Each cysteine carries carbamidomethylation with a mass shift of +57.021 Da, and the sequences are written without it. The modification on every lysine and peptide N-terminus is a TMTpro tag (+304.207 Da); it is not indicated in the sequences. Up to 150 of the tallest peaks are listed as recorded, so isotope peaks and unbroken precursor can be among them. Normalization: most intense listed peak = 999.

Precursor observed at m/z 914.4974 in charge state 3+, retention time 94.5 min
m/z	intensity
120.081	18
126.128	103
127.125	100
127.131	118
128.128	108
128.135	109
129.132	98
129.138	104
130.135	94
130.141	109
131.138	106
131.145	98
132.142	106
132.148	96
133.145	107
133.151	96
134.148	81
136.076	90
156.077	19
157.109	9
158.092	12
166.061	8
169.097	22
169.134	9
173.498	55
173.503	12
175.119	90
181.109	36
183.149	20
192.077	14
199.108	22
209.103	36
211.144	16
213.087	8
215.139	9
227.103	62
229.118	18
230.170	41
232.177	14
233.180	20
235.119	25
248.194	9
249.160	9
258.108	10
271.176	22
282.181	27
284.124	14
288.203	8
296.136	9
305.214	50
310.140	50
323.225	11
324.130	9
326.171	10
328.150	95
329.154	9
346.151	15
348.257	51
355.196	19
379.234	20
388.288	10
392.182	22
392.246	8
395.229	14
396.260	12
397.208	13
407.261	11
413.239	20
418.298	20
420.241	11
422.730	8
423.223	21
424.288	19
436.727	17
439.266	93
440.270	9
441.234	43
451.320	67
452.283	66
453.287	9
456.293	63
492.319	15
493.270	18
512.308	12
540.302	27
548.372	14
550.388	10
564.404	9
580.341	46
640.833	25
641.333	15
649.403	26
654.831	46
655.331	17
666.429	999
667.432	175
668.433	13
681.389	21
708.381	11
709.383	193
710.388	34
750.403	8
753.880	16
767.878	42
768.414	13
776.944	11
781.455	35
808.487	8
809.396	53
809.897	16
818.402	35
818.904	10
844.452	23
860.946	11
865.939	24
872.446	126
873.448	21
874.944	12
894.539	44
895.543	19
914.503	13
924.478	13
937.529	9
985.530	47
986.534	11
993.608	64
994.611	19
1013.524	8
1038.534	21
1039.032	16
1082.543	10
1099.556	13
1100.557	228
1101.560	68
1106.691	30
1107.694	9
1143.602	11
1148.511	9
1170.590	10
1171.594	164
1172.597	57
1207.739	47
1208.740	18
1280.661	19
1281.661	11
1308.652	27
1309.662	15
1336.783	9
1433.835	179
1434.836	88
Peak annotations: y6 at 666.429; b6 at 1100.557; b3 at 709.383; y13 at 1433.835; y6 isotope at 667.432; b7 at 1171.594; b4 at 872.446; reporter at 127.131; reporter at 128.135; reporter at 130.141; reporter at 128.128; reporter at 133.145; reporter at 132.142; reporter at 131.138; reporter at 129.138; reporter at 126.128; reporter at 127.125; reporter at 129.132; reporter at 131.145; reporter at 133.151; reporter at 132.148; internal-PET at 328.150; reporter at 130.135; y4-NH3 at 439.266; imm. Y at 136.076; y1 at 175.119; y13 isotope at 1434.836; reporter at 134.148; b6 isotope at 1101.560; b1 at 452.283; y9 at 993.608; y4 at 456.293; internal-PE at 227.103; b7 isotope at 1172.597; b11-H2O(2+) at 809.396; internal-PET-H2O at 310.140; whole tag at 305.214; y11 at 1207.739; b5 at 985.530; b2 at 580.341; b8(2+) at 654.831; y8 at 894.539; internal-PETI at 441.234; b10(2+) at 767.878; internal-AH at 209.103; internal-AH-CO at 181.109; b11(2+) at 818.402; y7 at 781.455; b3 isotope at 710.388; y10 at 1106.691; internal-PETIV at 540.302; internal-LPA at 282.181; b8 at 1308.652; y6-NH3 at 649.403; internal-HP at 235.119; b12-H2O(2+) at 865.939; a4 at 844.452; internal-PE-CO at 199.108; internal-YID at 392.182; internal-PA at 169.097; y2-NH3 at 271.176; b4 isotope at 873.448; internal-DPLP at 423.223; b15(2+) at 1038.534; a3 at 681.389; internal-PLPA at 379.234; internal-PL-CO at 183.149; a1 at 424.288; y9 isotope at 994.611; a8 at 1280.661; y8 isotope at 895.543; y11 isotope at 1208.740; internal-ID at 229.118; imm. F at 120.081; b8(2+) isotope at 655.331; b11-H2O(2+) isotope at 809.897; b15(2+) isotope at 1039.032; internal-PL at 211.144; internal-PLPAI at 492.319; b8 isotope at 1309.662; precursor(3+) at 914.503; b13(2+) at 924.478; y6 2nd isotope at 668.433; y1-NH3 at 158.092; b12(2+) at 874.944; a8 isotope at 1281.661; y14-H2O(2+) at 776.944; b5 isotope at 986.534; b17(2+) at 1143.602; b6-H2O at 1082.543; b11(2+) isotope at 818.904; internal-LDP at 326.171; internal-QE at 258.108; internal-TI at 215.139; b1 isotope at 453.287; internal-DAH at 324.130; y4-NH3 isotope at 440.270; internal-PET isotope at 329.154; y12 at 1336.783; y10 isotope at 1107.694; y1-H2O at 157.109; y2 at 288.203; internal-DP at 213.087
Best candidate: FQEYIDAHPETIVLDPLPAIR
Reliability: 0.99
Other contenders: -
Mods: only the fixed ones | Chemical formula: C121[13C]7H198N28[15N]2O36 | Calculated mass: 2740.4761 Da | Share of listed intensity explained: 89% | Order taken from the database: P16-L17, P18-A19

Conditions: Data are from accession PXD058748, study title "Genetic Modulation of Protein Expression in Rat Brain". Organism of origin: Rattus norvegicus. Experimental condition: material: whole brain. The sample was digested using trypsin. Which instrument and fragmentation? Orbitrap Fusion and HCD.